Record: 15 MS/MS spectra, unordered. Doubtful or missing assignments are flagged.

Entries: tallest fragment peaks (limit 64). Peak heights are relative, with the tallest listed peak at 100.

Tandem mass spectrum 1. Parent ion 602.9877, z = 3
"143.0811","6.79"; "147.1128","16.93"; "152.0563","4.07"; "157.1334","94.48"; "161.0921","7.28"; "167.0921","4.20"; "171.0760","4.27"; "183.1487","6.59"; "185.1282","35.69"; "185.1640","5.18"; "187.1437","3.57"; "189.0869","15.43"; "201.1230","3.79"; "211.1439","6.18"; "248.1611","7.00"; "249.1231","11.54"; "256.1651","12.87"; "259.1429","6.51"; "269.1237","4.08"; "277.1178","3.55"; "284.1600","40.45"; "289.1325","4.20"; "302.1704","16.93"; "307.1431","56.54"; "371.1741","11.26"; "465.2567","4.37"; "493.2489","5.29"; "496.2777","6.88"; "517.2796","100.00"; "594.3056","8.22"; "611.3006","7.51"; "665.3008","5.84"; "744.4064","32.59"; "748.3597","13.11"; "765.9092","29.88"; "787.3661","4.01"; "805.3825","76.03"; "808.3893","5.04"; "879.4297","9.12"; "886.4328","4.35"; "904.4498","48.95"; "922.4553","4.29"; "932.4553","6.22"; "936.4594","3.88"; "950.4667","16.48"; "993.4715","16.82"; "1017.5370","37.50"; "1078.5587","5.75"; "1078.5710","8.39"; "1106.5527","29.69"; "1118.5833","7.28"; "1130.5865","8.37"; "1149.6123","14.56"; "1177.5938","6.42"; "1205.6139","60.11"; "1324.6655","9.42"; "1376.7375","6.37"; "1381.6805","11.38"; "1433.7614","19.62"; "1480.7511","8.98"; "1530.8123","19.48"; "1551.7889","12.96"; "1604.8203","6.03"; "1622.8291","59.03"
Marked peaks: y1 +K 147.1128, y2 +C[Carbamidomethyl] 307.1431, y4 +PI 517.2796, y4++ 259.1429, y7 +GGI 744.4064, y11 1130.5865, y12 +H[Carbamidomethyl] 1324.6655, y13 +G 1381.6805, y14 +V 1480.7511, y15 +A 1551.7889, y16 +A 1622.8291, b2 +AI 185.1282, b3 +A 256.1651, b10 950.4667, b13 +IGG 1177.5938, y2-H2O 289.1325, y16-H2O 1604.8203, b10-H2O 932.4553, a2 157.1334, internal AA 143.0811, internal IP-CO 183.1487, internal IP 211.1439, internal PIC[Carbamidomethyl] 371.1741
Proposed peptide: AIAAVGH[Carbamidomethyl]GDTIGGIPIC[Carbamidomethyl]K, favoured

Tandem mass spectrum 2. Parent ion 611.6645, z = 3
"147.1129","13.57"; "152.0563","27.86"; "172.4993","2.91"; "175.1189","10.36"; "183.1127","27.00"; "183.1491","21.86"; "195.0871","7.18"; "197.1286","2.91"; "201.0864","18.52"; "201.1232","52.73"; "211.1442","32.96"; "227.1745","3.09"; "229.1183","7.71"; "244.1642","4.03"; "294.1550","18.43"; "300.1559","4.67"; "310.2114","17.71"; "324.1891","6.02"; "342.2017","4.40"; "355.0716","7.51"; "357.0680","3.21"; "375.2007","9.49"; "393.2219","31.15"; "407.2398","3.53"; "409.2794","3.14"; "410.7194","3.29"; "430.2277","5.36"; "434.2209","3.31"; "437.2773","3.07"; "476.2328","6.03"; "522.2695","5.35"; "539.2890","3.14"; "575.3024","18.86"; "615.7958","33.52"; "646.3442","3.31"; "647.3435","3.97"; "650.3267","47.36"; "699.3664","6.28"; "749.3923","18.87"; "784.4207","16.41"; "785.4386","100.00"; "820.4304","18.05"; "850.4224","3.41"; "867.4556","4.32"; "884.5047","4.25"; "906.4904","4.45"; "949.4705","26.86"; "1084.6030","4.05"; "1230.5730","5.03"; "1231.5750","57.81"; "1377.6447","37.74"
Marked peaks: y1 +K 147.1129, y4 +VS[Formyl]D 476.2328, y5 +V 575.3024, y7 +PL 785.4386, y7++ 393.2219, y8 +V 884.5047, b2 +GH 195.0871, b3 +V 294.1550, b4 +I 407.2398, b5 +D 522.2695, b6 +Q 650.3267, b7 +V 749.3923, b7++ 375.2007, b8 +A 820.4304, b8++ 410.7194, b9 +E 949.4705, internal PL-CO 183.1491, internal VP 197.1286, internal AE 201.0864, internal ID-CO 201.1232, internal PL 211.1442, internal ID 229.1183, internal VAE 300.1559, internal VPL 310.2114, internal VPLV 409.2794
Proposed peptide: GHVIDQVAEVPLVVS[Formyl]DK, probable
Modified residues: formylation on S15
Molecular formula: C81H133N21O27
Precursor error: +2.0 ppm
Intensity explained: 63%
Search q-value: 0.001
Order not fixed by the main ion series: G1-H2, P11-L12, V14-D16

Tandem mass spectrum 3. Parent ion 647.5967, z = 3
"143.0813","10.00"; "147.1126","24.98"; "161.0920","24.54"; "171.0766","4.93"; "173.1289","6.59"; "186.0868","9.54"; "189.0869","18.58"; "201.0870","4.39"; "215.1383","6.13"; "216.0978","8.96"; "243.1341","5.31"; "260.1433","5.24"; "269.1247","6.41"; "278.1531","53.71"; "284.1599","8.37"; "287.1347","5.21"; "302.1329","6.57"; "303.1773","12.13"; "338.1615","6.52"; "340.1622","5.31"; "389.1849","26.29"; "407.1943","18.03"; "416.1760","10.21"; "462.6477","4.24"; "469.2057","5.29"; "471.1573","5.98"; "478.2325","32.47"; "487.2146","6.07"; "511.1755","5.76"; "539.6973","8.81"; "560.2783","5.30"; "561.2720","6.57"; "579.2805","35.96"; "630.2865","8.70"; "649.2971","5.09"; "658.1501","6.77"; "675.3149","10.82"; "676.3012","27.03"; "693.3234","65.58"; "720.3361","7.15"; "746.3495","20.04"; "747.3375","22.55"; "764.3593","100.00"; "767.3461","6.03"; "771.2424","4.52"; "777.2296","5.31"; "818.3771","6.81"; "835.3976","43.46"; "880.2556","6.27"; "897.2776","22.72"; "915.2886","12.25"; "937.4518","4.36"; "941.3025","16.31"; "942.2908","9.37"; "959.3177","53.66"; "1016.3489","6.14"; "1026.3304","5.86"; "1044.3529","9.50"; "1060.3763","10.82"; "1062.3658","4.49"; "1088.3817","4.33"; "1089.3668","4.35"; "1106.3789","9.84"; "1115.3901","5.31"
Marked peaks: y1 +K 147.1126, y2 +M 278.1531, y3 +E 407.1943, y4 +A 478.2325, y5 +T 579.2805, y6 +N 693.3234, y7 +A 764.3593, y8 +A 835.3976, b2 +TS 189.0869, b9 959.3177, b10 +F 1106.3789, y2-H2O 260.1433, y3-H2O 389.1849, y5-H2O 561.2720, y6-H2O 675.3149, y6-NH3 676.3012, y6-H2O++ 338.1615, y7-H2O 746.3495, y7-NH3 747.3375, y8-NH3 818.3771, b2-H2O 171.0766, b3-H2O 284.1599, b9-H2O 941.3025, b9-NH3 942.2908, b10-H2O 1088.3817, b10-NH3 1089.3668, a2 161.0920, internal AA 143.0813, internal AN 186.0868, internal AE 201.0870, internal NT 216.0978, internal ANT-H2O 269.1247, internal ANT 287.1347, internal TAE 302.1329, internal NTAE 416.1760
Proposed peptide: TSIDNSSDDFAANTAEMK plus an aluminium ion in place of three protons (+23.958 Da), site not determined, probable

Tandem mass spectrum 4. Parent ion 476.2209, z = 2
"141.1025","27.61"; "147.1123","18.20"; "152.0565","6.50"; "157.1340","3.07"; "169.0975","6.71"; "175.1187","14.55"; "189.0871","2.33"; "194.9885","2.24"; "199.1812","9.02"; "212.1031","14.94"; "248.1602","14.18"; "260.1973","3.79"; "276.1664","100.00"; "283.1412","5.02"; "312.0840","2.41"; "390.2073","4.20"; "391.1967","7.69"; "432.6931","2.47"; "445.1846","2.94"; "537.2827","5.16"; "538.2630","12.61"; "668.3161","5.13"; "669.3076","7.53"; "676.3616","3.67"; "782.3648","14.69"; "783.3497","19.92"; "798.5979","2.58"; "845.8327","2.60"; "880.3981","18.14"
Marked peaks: y1 +R 175.1187, y2 +T 276.1664, y3 +N[Deamidated] 391.1967, y4 +F 538.2630, y5 +M 669.3076, y6 +N 783.3497, y7 +P 880.3981, b2 +AP 169.0975, b3 +N 283.1412, a2 141.1025, internal PN 212.1031
Proposed peptide: APNMFN[Deamidated]TR, secure
Modified residues: deamidation on N6
Molecular formula: C40H62N12O13S
Precursor error: -0.8 ppm
Intensity explained: 69%
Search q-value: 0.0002
Order not fixed by the main ion series: none

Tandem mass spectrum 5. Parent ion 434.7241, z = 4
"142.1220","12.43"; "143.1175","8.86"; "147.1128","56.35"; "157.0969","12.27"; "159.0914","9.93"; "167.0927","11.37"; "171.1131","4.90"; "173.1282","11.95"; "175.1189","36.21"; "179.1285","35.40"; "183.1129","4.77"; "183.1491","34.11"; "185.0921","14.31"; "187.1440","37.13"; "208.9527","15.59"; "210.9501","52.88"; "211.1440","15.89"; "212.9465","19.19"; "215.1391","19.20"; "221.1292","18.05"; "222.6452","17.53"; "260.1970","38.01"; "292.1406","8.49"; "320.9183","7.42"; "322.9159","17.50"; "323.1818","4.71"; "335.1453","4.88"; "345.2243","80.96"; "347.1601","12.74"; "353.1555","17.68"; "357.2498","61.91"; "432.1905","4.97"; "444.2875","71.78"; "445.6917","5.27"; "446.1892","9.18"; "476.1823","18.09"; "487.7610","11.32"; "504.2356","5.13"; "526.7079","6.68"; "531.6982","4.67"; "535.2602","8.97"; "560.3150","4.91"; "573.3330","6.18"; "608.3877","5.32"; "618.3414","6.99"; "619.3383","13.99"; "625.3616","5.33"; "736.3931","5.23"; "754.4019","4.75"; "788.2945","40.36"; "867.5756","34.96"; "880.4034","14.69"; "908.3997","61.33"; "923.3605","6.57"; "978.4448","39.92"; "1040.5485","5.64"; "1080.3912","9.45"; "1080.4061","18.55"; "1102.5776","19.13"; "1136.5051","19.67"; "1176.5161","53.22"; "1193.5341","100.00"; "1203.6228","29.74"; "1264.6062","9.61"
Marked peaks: y1 +K 147.1128, y2 +L 260.1970, y3 +P 357.2498, y3++ 179.1285, y4 +S 444.2875, y4++ 222.6452, y10++ 560.3150, b3 +TNH 353.1555, b7 908.3997, b8++ +V 504.2356, b9 +E 1136.5051, b10 +G 1193.5341, y10-NH3 1102.5776, y11-NH3 1203.6228, b3-H2O 335.1453, b7-H2O++ 445.6917, b7-NH3++ 446.1892, b10-NH3 1176.5161, a7 880.4034, internal GV 157.0969, internal PL-CO 183.1491, internal SP 185.0921, internal PL 211.1440, internal PH[Carbamidomethyl] 292.1406
Proposed peptide: TNHYTPH[Carbamidomethyl]VEGVSPLK, favoured

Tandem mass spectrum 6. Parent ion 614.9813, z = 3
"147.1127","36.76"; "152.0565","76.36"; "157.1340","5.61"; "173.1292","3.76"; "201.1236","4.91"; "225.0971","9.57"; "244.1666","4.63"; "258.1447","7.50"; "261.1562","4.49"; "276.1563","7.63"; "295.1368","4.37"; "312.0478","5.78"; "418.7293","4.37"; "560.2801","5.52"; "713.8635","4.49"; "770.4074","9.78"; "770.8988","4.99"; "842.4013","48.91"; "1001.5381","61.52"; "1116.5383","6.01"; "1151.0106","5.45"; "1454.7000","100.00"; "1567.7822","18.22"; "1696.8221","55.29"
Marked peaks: y1 +K 147.1127, y2 +E 276.1563, y8 1001.5381, b7 842.4013, b12 1454.7000, b13 +L 1567.7822, b14 +E 1696.8221, y2-H2O 258.1447
Proposed peptide: REQAEIN[Deamidated]DRLNNLEK, uncertain

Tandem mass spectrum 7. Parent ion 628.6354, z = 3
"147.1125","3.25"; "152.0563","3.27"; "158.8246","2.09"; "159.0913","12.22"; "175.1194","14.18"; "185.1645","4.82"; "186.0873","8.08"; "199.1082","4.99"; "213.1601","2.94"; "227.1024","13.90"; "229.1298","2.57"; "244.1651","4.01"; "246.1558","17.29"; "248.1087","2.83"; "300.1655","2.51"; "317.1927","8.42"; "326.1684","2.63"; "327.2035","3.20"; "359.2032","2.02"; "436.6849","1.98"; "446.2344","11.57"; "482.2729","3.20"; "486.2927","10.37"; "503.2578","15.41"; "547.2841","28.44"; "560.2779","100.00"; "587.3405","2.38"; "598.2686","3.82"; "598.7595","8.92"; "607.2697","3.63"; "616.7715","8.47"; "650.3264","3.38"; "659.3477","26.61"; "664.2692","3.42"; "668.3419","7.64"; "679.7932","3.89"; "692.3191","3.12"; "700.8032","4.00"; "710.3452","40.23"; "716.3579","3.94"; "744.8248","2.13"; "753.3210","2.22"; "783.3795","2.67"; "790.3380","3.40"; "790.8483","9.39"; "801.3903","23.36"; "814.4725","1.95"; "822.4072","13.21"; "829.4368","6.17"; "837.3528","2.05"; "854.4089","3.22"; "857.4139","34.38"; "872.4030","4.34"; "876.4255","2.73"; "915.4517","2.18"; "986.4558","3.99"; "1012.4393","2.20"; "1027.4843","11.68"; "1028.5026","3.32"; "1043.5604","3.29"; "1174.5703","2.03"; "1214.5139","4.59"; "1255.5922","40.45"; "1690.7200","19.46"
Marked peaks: y1 +R 175.1194, y2 +A 246.1558, y3 +A 317.1927, y4 +E 446.2344, y5 +T 547.2841, y6 +Y 710.3452, y7 +F 857.4139, y8 +E 986.4558, b6 801.3903, b8 +PE 1027.4843, y2-NH3 229.1298, y3-NH3 300.1655, b6-H2O 783.3795, internal PLD 326.1684, internal RPLD 482.2729, imm W 159.0913
Proposed peptide: TW[Dioxidation]RPLDPEFYTEAAR, probable
Modified residues: dioxidation on W2
Molecular formula: C85H122N22O27
Precursor error: -0.3 ppm
Intensity explained: 36%
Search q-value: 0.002
Order not fixed by the main ion series: T1-D6

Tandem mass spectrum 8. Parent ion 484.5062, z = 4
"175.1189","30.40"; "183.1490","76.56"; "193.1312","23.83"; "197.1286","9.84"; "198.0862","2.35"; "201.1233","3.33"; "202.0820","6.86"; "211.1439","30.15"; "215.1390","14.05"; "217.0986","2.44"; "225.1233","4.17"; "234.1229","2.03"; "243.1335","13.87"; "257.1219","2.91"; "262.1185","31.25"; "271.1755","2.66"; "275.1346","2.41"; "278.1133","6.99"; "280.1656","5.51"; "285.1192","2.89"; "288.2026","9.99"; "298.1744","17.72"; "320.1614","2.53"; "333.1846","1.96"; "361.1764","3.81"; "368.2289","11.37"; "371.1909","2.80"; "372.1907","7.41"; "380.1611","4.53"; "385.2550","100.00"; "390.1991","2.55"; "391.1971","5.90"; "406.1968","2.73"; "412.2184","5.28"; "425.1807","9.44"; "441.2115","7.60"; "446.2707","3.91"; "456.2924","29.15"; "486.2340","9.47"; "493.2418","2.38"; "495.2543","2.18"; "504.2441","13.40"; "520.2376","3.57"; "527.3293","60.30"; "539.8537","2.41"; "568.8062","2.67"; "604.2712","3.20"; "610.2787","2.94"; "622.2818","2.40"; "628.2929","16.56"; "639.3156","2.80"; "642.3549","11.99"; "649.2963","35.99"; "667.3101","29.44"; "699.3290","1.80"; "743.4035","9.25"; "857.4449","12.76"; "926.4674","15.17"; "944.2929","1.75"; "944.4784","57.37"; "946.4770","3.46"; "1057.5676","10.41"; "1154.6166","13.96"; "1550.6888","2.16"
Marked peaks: y1 +R 175.1189, y2 +I 288.2026, y3 +P 385.2550, y3++ 193.1312, y4 +A 456.2924, y5 +A 527.3293, y6 +D 642.3549, y7 +T 743.4035, y8 +N 857.4449, y9 +S 944.4784, y10 +L 1057.5676, y11 +P 1154.6166, b2 +EL 243.1335, b3 +F 390.1991, b4 +N 504.2441, b5 +Y 667.3101, y2-NH3 271.1755, y3-NH3 368.2289, y9-H2O 926.4674, y11-H2O++ 568.8062, b2-H2O 225.1233, b3-H2O 372.1907, b4-H2O 486.2340, b5-H2O 649.2963, a2 215.1390, a5 639.3156, internal LP-CO 183.1490, internal LS 201.1233, internal SN 202.0820, internal LP 211.1439, internal FN-CO 234.1229, internal FN 262.1185, internal NY 278.1133, internal PLS-H2O 280.1656, internal PLS 298.1744, internal NYL 391.1971, internal PLSN 412.2184, internal FNY 425.1807, internal PLSNTD 628.2929
Proposed peptide: ELFNYLPLSNTDAAPIR as its M+1 isotope, secure
Modified residues: none
Molecular formula: C88H136N22O27
Intensity explained: 90%
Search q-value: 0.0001
Order not fixed by the main ion series: E1-L2

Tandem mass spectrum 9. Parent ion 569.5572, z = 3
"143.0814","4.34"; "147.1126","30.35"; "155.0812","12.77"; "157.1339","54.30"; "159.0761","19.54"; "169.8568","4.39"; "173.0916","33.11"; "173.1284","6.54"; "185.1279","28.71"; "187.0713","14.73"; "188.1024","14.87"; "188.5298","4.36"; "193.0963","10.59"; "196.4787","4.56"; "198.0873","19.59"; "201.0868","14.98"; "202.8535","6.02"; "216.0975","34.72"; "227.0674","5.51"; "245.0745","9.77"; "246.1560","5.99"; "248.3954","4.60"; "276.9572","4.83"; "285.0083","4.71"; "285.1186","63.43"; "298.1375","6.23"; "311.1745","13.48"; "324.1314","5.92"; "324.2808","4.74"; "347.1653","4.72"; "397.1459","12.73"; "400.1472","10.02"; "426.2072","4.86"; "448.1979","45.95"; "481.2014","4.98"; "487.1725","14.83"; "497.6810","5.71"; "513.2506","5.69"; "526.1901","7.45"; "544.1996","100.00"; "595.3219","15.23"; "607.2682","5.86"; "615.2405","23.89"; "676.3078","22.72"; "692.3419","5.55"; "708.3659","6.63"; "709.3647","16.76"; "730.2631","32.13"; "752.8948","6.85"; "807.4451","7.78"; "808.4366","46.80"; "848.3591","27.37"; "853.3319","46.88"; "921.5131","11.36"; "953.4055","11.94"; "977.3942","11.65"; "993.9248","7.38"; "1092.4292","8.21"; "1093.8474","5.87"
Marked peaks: y2 +HE 285.1186, y3 +D 400.1472, y4 +S 487.1725, y5 +G 544.1996, y6 +A 615.2405, y7 +D 730.2631, b3 +YFH 448.1979, b5 +IN[Deamidated] 676.3078, b7 +DG 848.3591, b8 +E 977.3942, b9 +D 1092.4292, y5-H2O 526.1901, internal AGS-H2O 198.0873, internal AGS 216.0975, internal GSDH 397.1459, internal HIN[Deamidated]D 481.2014
Proposed peptide: YFHIN[Deamidated]DGEDAGSDHE, secure
Modified residues: deamidation on N5
Molecular formula: C72H95N19O30
Precursor error: +0.3 ppm
Intensity explained: 45%
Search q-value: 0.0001
Order not fixed by the main ion series: Y1-H3, I4-N5, D6-G7, H14-E15

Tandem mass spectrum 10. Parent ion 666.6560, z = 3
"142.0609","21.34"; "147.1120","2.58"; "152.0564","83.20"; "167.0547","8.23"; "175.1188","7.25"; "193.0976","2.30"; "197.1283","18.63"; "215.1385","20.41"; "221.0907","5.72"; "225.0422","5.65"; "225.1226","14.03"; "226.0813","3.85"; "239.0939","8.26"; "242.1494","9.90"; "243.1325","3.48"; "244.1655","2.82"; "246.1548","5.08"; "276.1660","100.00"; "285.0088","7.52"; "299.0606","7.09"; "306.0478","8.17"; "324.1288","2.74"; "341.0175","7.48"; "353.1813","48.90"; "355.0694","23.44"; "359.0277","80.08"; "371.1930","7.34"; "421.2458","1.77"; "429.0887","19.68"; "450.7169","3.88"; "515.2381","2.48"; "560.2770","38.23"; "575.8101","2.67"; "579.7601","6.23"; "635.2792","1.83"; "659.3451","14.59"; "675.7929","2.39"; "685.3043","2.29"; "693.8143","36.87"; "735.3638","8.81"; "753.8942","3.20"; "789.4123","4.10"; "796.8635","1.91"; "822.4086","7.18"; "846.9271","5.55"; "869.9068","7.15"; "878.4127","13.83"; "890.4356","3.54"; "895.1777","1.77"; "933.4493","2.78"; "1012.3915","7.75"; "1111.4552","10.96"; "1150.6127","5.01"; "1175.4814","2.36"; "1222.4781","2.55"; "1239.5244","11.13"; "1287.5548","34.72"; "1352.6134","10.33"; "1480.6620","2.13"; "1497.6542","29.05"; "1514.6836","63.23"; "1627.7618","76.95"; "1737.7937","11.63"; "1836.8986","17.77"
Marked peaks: y1 +R 175.1188, y2 +T 276.1660, y8++ 450.7169, y9++ +E 515.2381, y10++ +E 579.7601, y11 +E 1287.5548, y12++ +V 693.8143, y13 +Q 1514.6836, y14 +L 1627.7618, y15++ +Q 878.4127, b2 +EL 243.1325, b3 +Q 371.1930, y11-H2O++ 635.2792, y12-NH3++ 685.3043, y13-NH3 1497.6542, y15-NH3++ 869.9068, b2-H2O 225.1226, b3-H2O 353.1813, a2 215.1385, internal N[Ammonia-loss]GA 226.0813, internal LQ 242.1494
Proposed peptide: ELQLQVEEEQRN[Ammonia-loss]GADTR, uncertain; or ELQLQVEEEQ[Ammonia-loss]RNGADTR, outside chance
The peaks do not settle the modification site.

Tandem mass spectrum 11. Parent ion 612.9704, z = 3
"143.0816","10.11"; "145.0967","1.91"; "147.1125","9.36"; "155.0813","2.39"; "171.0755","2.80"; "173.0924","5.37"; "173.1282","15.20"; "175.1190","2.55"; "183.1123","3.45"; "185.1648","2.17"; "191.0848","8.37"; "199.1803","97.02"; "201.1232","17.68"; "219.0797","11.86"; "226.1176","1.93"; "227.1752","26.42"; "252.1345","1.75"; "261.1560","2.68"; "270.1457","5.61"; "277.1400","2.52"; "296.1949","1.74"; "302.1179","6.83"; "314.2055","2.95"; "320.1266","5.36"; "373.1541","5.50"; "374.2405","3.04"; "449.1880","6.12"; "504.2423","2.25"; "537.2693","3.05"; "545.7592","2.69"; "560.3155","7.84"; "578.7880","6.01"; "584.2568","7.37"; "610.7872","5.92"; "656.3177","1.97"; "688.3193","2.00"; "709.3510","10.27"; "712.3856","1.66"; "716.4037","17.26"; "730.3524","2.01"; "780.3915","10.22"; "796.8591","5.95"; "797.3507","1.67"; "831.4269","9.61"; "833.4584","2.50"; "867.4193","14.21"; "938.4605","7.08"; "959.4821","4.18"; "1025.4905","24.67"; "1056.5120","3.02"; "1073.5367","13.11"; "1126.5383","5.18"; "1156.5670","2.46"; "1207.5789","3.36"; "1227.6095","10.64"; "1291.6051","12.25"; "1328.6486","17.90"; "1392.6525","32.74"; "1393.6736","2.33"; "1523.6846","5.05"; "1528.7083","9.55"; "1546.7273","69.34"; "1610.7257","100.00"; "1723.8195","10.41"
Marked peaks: y1 +K 147.1125, y4 +RQE 560.3155, y6 +GV 716.4037, y7 +D 831.4269, y8 +Q 959.4821, y9 +N 1073.5367, y9++ 537.2693, y10++ +M[Oxidation] 610.7872, y11 +A 1291.6051, y12 +T 1392.6525, y13 +M 1523.6846, y14 +S 1610.7257, y15 +I 1723.8195, b2 +II 227.1752, b3 +S 314.2055, y9-NH3 1056.5120, y10-CH4SO 1156.5670, y10-CH4SO++ 578.7880, y11-CH4SO 1227.6095, y12-CH4SO 1328.6486, y12-NH3++ 688.3193, y14-CH4SO 1546.7273, y14-H2O++ 796.8591, y14-NH3++ 797.3507, b3-H2O 296.1949, a2 199.1803, internal TA-CO 145.0967, internal TA-H2O 155.0813, internal TA 173.0924, internal IS-CO 173.1282, internal IS-H2O 183.1123, internal SM-CO 191.0848, internal IS 201.1232, internal SM 219.0797, internal SMT-H2O 302.1179, internal SMT 320.1266
Proposed peptide: IISMTAM[Oxidation]NQDGVRQEK, secure
Modified residues: oxidation on M7
Molecular formula: C74H129N23O27S2
Precursor error: +1.3 ppm
Intensity explained: 78%
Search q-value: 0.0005
Order not fixed by the main ion series: G11-V12, R13-E15

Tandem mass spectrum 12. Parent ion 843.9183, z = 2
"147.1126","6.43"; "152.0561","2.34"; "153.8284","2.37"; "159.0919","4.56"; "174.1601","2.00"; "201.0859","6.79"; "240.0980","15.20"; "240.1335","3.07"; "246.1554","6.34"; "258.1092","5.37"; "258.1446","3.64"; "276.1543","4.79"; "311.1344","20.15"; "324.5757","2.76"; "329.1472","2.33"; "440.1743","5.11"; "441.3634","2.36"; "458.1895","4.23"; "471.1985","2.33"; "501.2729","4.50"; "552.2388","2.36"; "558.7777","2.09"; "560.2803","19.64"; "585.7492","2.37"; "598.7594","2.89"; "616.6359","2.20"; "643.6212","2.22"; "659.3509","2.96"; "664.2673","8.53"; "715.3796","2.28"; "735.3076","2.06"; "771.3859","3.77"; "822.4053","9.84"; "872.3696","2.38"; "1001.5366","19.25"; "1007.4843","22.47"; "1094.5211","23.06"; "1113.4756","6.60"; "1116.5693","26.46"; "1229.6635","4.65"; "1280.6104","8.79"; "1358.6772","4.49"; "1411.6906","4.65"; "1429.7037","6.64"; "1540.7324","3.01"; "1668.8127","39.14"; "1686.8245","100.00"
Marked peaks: y1 +K 147.1126, y2 +E 276.1543, y8 1001.5366, y8++ 501.2729, y9 +N[Deamidated] 1116.5693, y9++ 558.7777, y10 +I 1229.6635, y11 +E 1358.6772, y12 +A 1429.7037, y12++ 715.3796, b2 +EQ 258.1092, b3 +A 329.1472, b4 +E 458.1895, b12 1411.6906, b13 +E 1540.7324, y2-H2O 258.1446, b2-H2O 240.0980, b3-H2O 311.1344, b4-H2O 440.1743, b11-H2O 1280.6104, prec 1686.8245
Proposed peptide: EQAEIN[Deamidated]DRLNNLEK, secure
Modified residues: deamidation on N6
Molecular formula: C69H115N21O28
Precursor error: +0.0 ppm
Intensity explained: 58%
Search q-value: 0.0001
Order not fixed by the main ion series: E1-Q2, D7-L12

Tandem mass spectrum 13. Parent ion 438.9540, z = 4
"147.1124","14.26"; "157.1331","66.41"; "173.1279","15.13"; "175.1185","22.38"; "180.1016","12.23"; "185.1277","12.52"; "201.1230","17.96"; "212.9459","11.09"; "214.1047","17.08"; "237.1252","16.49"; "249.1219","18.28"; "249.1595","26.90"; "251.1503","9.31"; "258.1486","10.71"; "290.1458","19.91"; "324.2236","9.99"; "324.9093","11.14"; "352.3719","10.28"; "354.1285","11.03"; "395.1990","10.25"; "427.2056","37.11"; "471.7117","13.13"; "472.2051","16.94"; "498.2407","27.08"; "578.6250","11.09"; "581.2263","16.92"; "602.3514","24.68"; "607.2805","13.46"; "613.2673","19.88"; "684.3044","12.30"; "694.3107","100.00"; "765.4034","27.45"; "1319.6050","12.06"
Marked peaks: y1 +R 175.1185, y2 +D 290.1458, y3 +H 427.2056, y3++ 214.1047, y4 +A 498.2407, y5 +D 613.2673, y6 +A 684.3044, b5 607.2805, b6 +S 694.3107, y8-H2O++ 471.7117, y8-NH3++ 472.2051, a2 237.1252
Proposed peptide: TYRN[Deamidated]ASVEFADAHDR, probable
Modified residues: deamidation on N4
Molecular formula: C74H109N23O27
Precursor error: +0.3 ppm
Intensity explained: 47%
Order not fixed by the main ion series: T1-A5, V7-F9

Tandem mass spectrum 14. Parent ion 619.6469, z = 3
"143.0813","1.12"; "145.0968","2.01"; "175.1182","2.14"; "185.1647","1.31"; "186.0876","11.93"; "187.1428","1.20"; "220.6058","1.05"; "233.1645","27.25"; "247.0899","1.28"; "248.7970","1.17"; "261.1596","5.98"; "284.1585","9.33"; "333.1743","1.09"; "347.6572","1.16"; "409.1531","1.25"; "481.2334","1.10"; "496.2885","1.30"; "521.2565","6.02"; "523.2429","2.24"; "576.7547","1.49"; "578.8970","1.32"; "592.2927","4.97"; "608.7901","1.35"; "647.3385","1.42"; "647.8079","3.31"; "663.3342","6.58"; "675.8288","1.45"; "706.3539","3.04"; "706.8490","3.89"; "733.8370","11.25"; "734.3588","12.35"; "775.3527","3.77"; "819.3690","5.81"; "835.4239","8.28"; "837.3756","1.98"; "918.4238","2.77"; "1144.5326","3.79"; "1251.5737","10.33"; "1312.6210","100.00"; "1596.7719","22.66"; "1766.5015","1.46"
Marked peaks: y1 +R 175.1182, y6 647.3385, y8 +TS 835.4239, y10 +DH[Carbamidomethyl] 1144.5326, y12 +PA 1312.6210, y13++ +V 706.3539, y15 +GQ 1596.7719, b2 +FL 261.1596, y12-H2O++ 647.8079, a2 233.1645, internal GQ 186.0876, y13++ M+1 706.8490
Proposed peptide: FLGQVPADH[Carbamidomethyl]TSGSTNIR, uncertain

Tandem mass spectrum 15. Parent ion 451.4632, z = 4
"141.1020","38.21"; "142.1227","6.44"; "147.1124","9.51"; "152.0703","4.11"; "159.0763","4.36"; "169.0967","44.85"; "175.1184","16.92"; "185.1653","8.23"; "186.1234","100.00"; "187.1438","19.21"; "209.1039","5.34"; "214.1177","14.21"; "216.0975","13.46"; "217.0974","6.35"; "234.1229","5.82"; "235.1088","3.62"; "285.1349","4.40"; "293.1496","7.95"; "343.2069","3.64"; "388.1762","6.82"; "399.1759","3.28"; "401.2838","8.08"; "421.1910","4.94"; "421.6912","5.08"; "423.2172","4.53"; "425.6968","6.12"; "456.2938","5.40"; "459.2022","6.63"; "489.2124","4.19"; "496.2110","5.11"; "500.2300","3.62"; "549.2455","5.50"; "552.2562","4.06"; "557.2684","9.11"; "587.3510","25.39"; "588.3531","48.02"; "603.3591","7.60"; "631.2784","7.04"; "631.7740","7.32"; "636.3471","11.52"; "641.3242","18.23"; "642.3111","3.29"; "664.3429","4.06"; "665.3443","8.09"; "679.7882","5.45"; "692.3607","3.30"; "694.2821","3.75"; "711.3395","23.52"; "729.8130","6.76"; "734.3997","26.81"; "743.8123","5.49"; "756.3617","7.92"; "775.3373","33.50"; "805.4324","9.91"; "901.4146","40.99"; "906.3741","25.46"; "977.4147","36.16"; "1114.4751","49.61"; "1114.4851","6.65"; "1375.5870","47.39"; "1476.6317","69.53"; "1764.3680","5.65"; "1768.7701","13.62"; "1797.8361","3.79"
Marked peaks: y1 +K 147.1124, y4 +TH[Carbamidomethyl]D 557.2684, y6 +SM 775.3373, y6++ 388.1762, y7 +M 906.3741, y8 +A 977.4147, y8++ 489.2124, y9 +H 1114.4751, y10++ +F 631.2784, y10+++ 421.1910, y11 +N 1375.5870, y11+++ 459.2022, y12 +T 1476.6317, b2 +NV 214.1177, y11-NH3++ 679.7882, y12-H2O++ 729.8130, a2 186.1234, internal HA 209.1039, internal TN 216.0975, internal FH 285.1349, internal NFH 399.1759, y10++ M+1 631.7740
Proposed peptide: NVLTNFHAMSMTH[Carbamidomethyl]DK, favoured

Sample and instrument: organism=Caenorhabditis elegans. Proteins were proteolysed with trypsin. The experiment used Q Exactive as its mass spectrometer. The peak lists were processed by MaxQuant, which moves fragments of known charge to their 1+ m/z.